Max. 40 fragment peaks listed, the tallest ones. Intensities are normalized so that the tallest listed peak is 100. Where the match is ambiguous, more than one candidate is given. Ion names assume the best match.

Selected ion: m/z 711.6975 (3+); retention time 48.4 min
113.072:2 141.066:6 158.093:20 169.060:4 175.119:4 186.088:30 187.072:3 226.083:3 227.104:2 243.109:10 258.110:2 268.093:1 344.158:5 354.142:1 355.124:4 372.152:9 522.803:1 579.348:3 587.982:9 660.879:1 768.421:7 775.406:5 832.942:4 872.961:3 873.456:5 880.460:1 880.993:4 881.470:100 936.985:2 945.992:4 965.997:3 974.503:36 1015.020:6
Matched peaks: y1 = 175.12 | y6 = 775.41 | y8++ = 522.80 | y9++ = 579.35 | y10++ = 660.88 | y12++ = 768.42 | y13++ = 832.94 | y14++ = 881.47 | y15++ = 945.99 | y16++ = 974.50 | b2 = 186.09 | b3 = 243.11 | b4 = 372.15 | y14-NH3++ = 872.96 | y15-H2O++ = 936.99 | y16-NH3++ = 966.00 | b2-NH3 = 169.06 | b3-NH3 = 226.08 | b4-H2O = 354.14 | b4-NH3 = 355.12 | a2 = 158.09 | a4 = 344.16 | GE internal = 187.07 | EP internal = 227.10 | QQ[+0.9840] internal = 258.11 | y14-NH3++ 13C = 873.46
Suggested sequence: NAGEPENTYILRPVFQQ[+0.9840]R
ID confidence: 0.55
Not ruled out: NAGEPENTYILRPVFQ[+0.9840]QR, probability 0.45
Positional isomers that this scan does not fully resolve.
Taxon: Homo sapiens

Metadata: The sample was obtained from Homo sapiens. enzyme=trypsin. How were the ions fragmented? By HCD.